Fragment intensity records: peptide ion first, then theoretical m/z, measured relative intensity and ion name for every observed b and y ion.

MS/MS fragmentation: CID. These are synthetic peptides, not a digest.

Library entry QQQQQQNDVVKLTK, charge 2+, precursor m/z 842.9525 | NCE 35
248.160 | 12% y(2)
257.124 | 12% b(2)
361.245 | 65% y(3)
385.183 | 18% b(3)
489.340 | 100% y(4)
513.242 | 6% b(4)
586.835 | 12% y(10)^2
588.408 | 35% y(5)
641.300 | 24% b(5)
650.865 | 12% y(11)^2
662.834 | 12% b(11)^2
687.476 | 100% y(6)
714.894 | 100% y(12)^2
719.376 | 18% b(12)^2
769.359 | 12% b(6)
769.900 | 71% b(13)^2
778.923 | 65% y(13)^2
802.503 | 41% y(7)
883.402 | 6% b(7)
916.546 | 47% y(8)
998.429 | 29% b(8)
1044.605 | 53% y(9)
1097.497 | 24% b(9)
1172.663 | 47% y(10)
1196.565 | 29% b(10)
1300.722 | 29% y(11)
1324.660 | 12% b(11)
1428.781 | 29% y(12)
1437.745 | 24% b(12)

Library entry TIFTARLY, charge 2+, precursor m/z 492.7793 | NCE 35
182.081 | 10% y(1)
215.139 | 31% b(2)
295.165 | 3% y(2)
362.207 | 6% b(3)
385.713 | 12% y(6)^2
402.242 | 3% b(7)^2
451.266 | 3% y(3)
463.255 | 3% b(4)
522.303 | 7% y(4)
623.351 | 13% y(5)
690.393 | 4% b(6)
770.420 | 100% y(6)
803.477 | 12% b(7)

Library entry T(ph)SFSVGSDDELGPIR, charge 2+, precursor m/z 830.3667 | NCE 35
288.203 | 2% y(2)
385.256 | 13% y(3)
400.219 | 4% y(7)^2
416.122 | 4% b(3)
442.277 | 43% y(4)
457.733 | 8% y(8)^2
501.249 | 1% y(9)^2
503.154 | 1% b(4)
529.759 | 2% y(10)^2
555.361 | 17% y(5)
579.293 | 1% y(11)^2
602.222 | 9% b(5)
659.244 | 5% b(6)
684.404 | 32% y(6)
696.344 | 9% y(13)^2
739.860 | 10% y(14)^2
746.276 | 5% b(7)
799.431 | 85% y(7)
861.303 | 13% b(8)
914.458 | 21% y(8)
976.330 | 18% b(9)
1001.490 | 15% y(9)
1058.511 | 100% y(10)
1157.580 | 24% y(11)
1218.456 | 5% b(11)
1244.612 | 12% y(12)
1275.478 | 1% b(12)
1391.680 | 1% y(13)
1485.615 | 6% b(14)

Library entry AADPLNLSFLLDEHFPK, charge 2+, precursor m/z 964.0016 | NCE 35
391.234 | 3% y(3)
468.245 | 2% b(5)
528.293 | 2% y(4)
582.288 | 3% b(6)
657.336 | 10% y(5)
695.372 | 7% b(7)
730.383 | 3% y(12)^2
768.888 | 1% b(14)^2
772.362 | 11% y(6)
782.404 | 5% b(8)
786.925 | 1% y(13)^2
835.451 | 100% y(14)^2
842.422 | 1% b(15)^2
885.446 | 11% y(7)
892.965 | 12% y(15)^2
928.483 | 1% y(16)^2
929.473 | 5% b(9)
998.531 | 12% y(8)
1042.557 | 6% b(10)
1145.599 | 12% y(9)
1155.641 | 3% b(11)
1232.631 | 29% y(10)
1270.668 | 3% b(12)
1345.715 | 9% y(11)
1399.710 | 1% b(13)
1459.758 | 5% y(12)
1536.769 | 4% b(14)
1683.838 | 9% b(15)

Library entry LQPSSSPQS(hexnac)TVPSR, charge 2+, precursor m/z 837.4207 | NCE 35
242.150 | 2% b(2)
359.204 | 11% y(3)
458.272 | 2% y(4)
600.299 | 2% b(6)
716.849 | 100% y(12)^2
1315.638 | 1% b(11)
1432.691 | 12% y(12)

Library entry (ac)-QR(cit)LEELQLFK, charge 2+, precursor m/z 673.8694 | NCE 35
294.181 | 37% y(2)
328.162 | 17% b(2)
350.169 | 3% b(5)^2
389.229 | 3% y(6)^2
407.265 | 69% y(3)
441.246 | 29% b(3)
510.292 | 5% y(8)^2
527.282 | 5% b(8)^2
535.324 | 75% y(4)
570.288 | 17% b(4)
588.835 | 100% y(9)^2
600.817 | 5% b(9)^2
648.408 | 34% y(5)
699.331 | 21% b(5)
777.451 | 32% y(6)
812.415 | 55% b(6)
906.493 | 65% y(7)
940.473 | 21% b(7)
1019.577 | 54% y(8)
1053.557 | 58% b(8)
1176.662 | 16% y(9)
1200.626 | 79% b(9)

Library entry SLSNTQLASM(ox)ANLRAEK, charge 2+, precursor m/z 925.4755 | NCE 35
503.246 | 43% b(5)
616.378 | 14% y(5)
724.880 | 43% y(13)^2
730.421 | 29% y(6)
744.389 | 14% b(7)
752.383 | 14% b(14)^2
781.901 | 14% y(14)^2
787.901 | 14% b(15)^2
801.458 | 43% y(7)
815.426 | 29% b(8)
825.417 | 86% y(15)^2
852.423 | 43% b(16)^2
881.959 | 29% y(16)^2
948.493 | 14% y(8)
1035.525 | 100% y(9)
1106.562 | 86% y(10)
1219.646 | 57% y(11)
1347.657 | 43% b(13)
1503.758 | 14% b(14)

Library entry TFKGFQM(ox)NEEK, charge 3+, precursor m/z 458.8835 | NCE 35
147.113 | 1% y(1)
203.103 | 1% y(3)^2
249.123 | 12% b(2)
276.155 | 10% y(2)
333.642 | 3% y(5)^2
355.187 | 6% b(6)^2
377.218 | 9% b(3)
397.671 | 4% y(6)^2
405.198 | 2% y(3)
428.705 | 7% b(7)^2
485.726 | 2% b(8)^2
499.716 | 4% y(8)^2
519.241 | 13% y(4)
550.247 | 9% b(9)^2
563.763 | 100% y(9)^2
581.308 | 3% b(5)
614.769 | 7% b(10)^2
637.298 | 34% y(10)^2
666.276 | 12% y(5)
709.367 | 3% b(6)

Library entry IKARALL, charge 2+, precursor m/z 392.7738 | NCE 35
132.102 | 3% y(1)
242.186 | 9% b(2)
245.186 | 1% y(2)
270.684 | 1% b(5)^2
313.223 | 7% b(3)
327.227 | 31% b(6)^2
336.232 | 52% y(6)^2
469.325 | 1% b(4)
472.324 | 4% y(4)
540.362 | 7% b(5)
543.361 | 100% y(5)
653.446 | 10% b(6)
671.456 | 11% y(6)

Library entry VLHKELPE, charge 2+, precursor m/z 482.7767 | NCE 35
213.160 | 4% b(2)
245.113 | 32% y(2)
350.219 | 8% b(3)
358.197 | 2% y(3)
376.701 | 100% y(6)^2
409.250 | 17% b(7)^2
433.243 | 21% y(7)^2
607.356 | 3% b(5)
615.335 | 12% y(5)
720.440 | 30% b(6)
752.394 | 26% y(6)

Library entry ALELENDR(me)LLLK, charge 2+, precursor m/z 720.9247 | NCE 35
260.197 | 20% y(2)
314.171 | 13% b(3)
373.281 | 9% y(3)
427.255 | 6% b(4)
443.279 | 7% y(7)^2
478.246 | 8% b(8)^2
486.365 | 9% y(4)
507.801 | 6% y(8)^2
534.788 | 24% b(9)^2
556.298 | 12% b(5)
564.343 | 68% y(9)^2
591.330 | 12% b(10)^2
628.864 | 53% y(10)^2
647.872 | 4% b(11)^2
656.482 | 81% y(5)
670.341 | 3% b(6)
685.406 | 17% y(11)^2
771.509 | 13% y(6)
785.368 | 20% b(7)
885.552 | 43% y(7)
955.484 | 19% b(8)
1014.594 | 44% y(8)
1068.568 | 34% b(9)
1127.678 | 22% y(9)
1181.652 | 100% b(10)
1256.721 | 11% y(10)
1294.737 | 84% b(11)

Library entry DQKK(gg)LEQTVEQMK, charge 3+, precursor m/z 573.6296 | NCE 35
244.093 | 10% b(2)
278.153 | 3% y(2)
317.665 | 1% y(5)^2
364.208 | 3% b(5)^2
368.189 | 1% y(6)^2
372.188 | 3% b(3)
406.212 | 8% y(3)
428.730 | 14% b(6)^2
432.218 | 5% y(7)^2
492.759 | 13% b(7)^2
496.740 | 3% y(8)^2
535.254 | 100% y(4)
543.283 | 16% b(8)^2
553.282 | 4% y(9)^2
592.817 | 14% b(9)^2
614.326 | 5% b(4)
634.323 | 21% y(5)
657.338 | 3% b(10)^2
674.350 | 6% y(10)^2
721.368 | 6% b(11)^2
727.410 | 10% b(5)
735.371 | 33% y(6)
738.398 | 35% y(11)^2
786.888 | 6% b(12)^2
802.427 | 4% y(12)^2
856.452 | 7% b(6)
863.429 | 13% y(7)
984.511 | 1% b(7)
992.472 | 4% y(8)

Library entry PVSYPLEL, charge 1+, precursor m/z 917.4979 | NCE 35
284.160 | 1% b(3)
374.229 | 2% y(3)
447.224 | 12% b(4)
471.281 | 100% y(4)
544.277 | 4% b(5)
634.345 | 23% y(5)
657.361 | 6% b(6)
721.377 | 8% y(6)
786.403 | 45% b(7)